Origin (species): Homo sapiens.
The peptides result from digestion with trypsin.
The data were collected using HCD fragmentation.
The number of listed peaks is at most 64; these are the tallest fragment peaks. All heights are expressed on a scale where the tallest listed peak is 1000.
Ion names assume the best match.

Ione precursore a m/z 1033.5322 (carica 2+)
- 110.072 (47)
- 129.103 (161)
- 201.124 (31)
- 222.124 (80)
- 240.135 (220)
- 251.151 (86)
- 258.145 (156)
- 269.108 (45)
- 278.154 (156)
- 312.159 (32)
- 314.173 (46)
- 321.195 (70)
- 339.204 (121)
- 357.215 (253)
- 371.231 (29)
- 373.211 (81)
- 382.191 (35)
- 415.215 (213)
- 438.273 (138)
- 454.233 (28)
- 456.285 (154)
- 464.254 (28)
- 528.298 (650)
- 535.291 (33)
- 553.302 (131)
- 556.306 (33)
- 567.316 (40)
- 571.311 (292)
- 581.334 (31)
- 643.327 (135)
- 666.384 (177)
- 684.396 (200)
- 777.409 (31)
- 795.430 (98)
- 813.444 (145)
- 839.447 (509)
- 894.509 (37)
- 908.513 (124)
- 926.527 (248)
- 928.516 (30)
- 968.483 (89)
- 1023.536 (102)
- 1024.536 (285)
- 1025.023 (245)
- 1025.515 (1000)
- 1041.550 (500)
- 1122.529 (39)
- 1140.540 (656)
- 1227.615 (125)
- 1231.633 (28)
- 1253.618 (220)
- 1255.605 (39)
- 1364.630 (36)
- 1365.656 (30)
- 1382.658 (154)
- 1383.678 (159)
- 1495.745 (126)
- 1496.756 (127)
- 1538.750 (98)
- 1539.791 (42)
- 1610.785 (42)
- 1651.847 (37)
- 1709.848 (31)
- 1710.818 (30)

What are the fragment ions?
- y2 +MK, 278.154
- y3 +H, 415.215
- y4 +L, 528.298
- y5 +D, 643.327
- y7 +PV, 839.447
- y8 +E, 968.483
- y9 +G, 1025.515
- y10 +N[Deamidated], 1140.540
- y11 +L, 1253.618
- y12 +E, 1382.658
- y13 +I, 1495.745
- y14 +D, 1610.785
- y15 +V, 1709.848
- b2 +EK, 258.145
- b3 +V, 357.215
- b4 +V, 456.285
- b5 +D, 571.311
- b6 +I, 684.396
- b7 +E, 813.444
- b8 +L, 926.527
- b9 +N[Deamidated], 1041.550
- b11 +GE, 1227.615
- b14 +PVD, 1538.750
- b15 +L, 1651.847
- y1-H2O, 129.103
- y10-H2O, 1122.529
- y12-NH3, 1365.656
- b2-H2O, 240.135
- b3-H2O, 339.204
- b4-H2O, 438.273
- b5-H2O, 553.302
- b6-H2O, 666.384
- b7-H2O, 795.430
- b8-H2O, 908.513
- b9-H2O, 1023.536
- precursor-H2O^2+, 1024.536
- precursor-NH3^2+, 1025.023
- int. LH, 251.151
- int. HM, 269.108
- int. PVD, 312.159
- int. VVD, 314.173
- int. LHM, 382.191
- imm H, 110.072
- y13 isotope, 1496.756

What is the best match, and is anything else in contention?
1. EKVVDIELN[Deamidated]GEPVDLHMK 99%

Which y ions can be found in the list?
y2, y3, y4, y5, y7, y8, y9, y10, y11, y12, y13, y14 and y15.

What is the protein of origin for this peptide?
Phosphatidate phosphatase LPIN3 (LPIN3, Q9BQK8), residues 62 to 79.

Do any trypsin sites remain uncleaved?
Total missed: 1 (after K2).